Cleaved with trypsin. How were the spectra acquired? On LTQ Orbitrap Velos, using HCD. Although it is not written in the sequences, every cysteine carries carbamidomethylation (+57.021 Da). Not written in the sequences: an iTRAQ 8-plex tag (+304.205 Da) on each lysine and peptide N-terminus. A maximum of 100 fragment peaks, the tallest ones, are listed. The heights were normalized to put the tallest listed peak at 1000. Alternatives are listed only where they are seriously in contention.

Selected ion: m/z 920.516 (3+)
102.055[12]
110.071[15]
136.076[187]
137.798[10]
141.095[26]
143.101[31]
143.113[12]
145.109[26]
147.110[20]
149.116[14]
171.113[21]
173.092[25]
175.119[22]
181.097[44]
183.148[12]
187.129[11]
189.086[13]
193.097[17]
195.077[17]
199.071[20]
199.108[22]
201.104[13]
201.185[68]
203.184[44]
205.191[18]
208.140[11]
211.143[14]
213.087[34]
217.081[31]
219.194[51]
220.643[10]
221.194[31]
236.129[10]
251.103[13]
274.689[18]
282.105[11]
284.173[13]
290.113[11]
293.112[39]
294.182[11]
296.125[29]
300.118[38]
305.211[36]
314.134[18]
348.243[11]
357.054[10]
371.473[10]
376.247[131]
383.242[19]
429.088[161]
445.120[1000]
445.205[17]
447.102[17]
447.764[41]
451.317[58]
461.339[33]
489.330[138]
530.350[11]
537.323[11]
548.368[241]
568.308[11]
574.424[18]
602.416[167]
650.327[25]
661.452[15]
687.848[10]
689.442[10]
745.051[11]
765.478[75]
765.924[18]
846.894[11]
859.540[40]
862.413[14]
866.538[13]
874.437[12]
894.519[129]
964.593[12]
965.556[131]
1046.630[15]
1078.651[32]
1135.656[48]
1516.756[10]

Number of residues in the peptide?
20 amino acid residues.

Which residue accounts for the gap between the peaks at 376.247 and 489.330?
Gap of 113.083 observed, consistent with residue mass 113.084 for leucine or isoleucine (L/I).

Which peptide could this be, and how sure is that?
1. ALLYEAIGYSETAVDPTLPK, probability 99%

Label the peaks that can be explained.
102.055 = Imm-E | 136.076 = Imm-Y | 274.689 = y2++ | 296.125 = DPT-H2O internal | 305.211 = intact tag | 314.134 = DPT internal | 376.247 = b1+ | 451.317 = y1+ | 461.339 = a2+ | 489.330 = b2+ | 530.350 = y2-H2O+ | 537.323 = y7++ | 548.368 = y2+ | 574.424 = a3+ | 602.416 = b3+ | 661.452 = y3+ | 765.478 = b4+ | 894.519 = b5+ | 965.556 = b6+ | 1078.651 = b7+ | 1135.656 = b8+

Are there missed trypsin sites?
Zero.